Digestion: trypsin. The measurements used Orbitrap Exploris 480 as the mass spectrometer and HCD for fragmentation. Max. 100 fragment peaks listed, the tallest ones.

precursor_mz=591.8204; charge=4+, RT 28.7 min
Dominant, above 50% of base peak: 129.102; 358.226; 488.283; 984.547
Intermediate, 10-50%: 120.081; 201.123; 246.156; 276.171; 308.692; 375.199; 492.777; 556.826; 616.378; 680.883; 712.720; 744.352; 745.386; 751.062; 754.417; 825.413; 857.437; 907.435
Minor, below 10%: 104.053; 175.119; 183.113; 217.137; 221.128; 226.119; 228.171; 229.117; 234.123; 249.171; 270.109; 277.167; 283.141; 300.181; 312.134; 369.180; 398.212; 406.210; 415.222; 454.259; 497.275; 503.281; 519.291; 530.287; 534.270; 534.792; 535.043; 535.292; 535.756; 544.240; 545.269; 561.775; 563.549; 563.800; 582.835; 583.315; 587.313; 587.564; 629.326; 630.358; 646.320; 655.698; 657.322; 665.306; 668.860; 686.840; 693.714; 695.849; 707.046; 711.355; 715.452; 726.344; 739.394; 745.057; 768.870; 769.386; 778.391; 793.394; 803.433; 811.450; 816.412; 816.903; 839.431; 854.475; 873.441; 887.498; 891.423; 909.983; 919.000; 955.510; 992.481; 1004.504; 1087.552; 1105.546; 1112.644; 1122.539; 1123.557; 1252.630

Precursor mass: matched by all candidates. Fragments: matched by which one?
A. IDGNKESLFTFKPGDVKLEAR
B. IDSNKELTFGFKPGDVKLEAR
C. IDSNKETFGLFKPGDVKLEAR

Result: A, IDGNKESLFTFKPGDVKLEAR. How many b and y ions match? 34 for A, 22 for B and 23 for C.

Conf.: high, 99%
Peak assignments: 984.55: y9, 488.28: y4, 358.23: y6 2+, 492.78: y9 2+, 120.08: imm(F), 751.06: y20 3+, 680.88: y12 2+, 825.41: b15 2+, 246.16: y2, 556.83: y10 2+, 754.42: y13 2+, 308.69: y5 2+, 616.38: y5, 712.72: y19 3+, 375.20: y3, 744.35: b7, 276.17: int(FK), 857.44: b8, 201.12: a2, 919.00: y16 2+, 229.12: b2, 630.36: y11 2+, 587.56: prec-NH3 4+, 563.80: y20 4+ isotope, 854.48: y15 2+, 270.11: int(PGD), 715.45: y6, 1004.50: b9, 497.28: int(PGDVK), 655.70: y17 3+, 535.04: y19 4+ isotope, 503.28: y13 3+, 587.31: prec-H2O 4+, 887.50: y8, 175.12: y1, 563.55: y20 4+, 707.05: b19 3+, 657.32: b6, 726.34: b7-H2O, 228.17: int(VK), 816.90: b15-NH3 2+, 454.26: y12 3+, 300.18: y5-NH3 2+, 1252.63: b11, 369.18: int(PGDV), 535.29: y19 4+ 2nd isotope, 839.43: b8-H2O, 629.33: a6, 739.39: b13 2+, 534.79: y19 4+, 1112.64: y10, 816.41: b15-H2O 2+, 1105.55: b10, 693.71: y18 3+, 1087.55: b10-H2O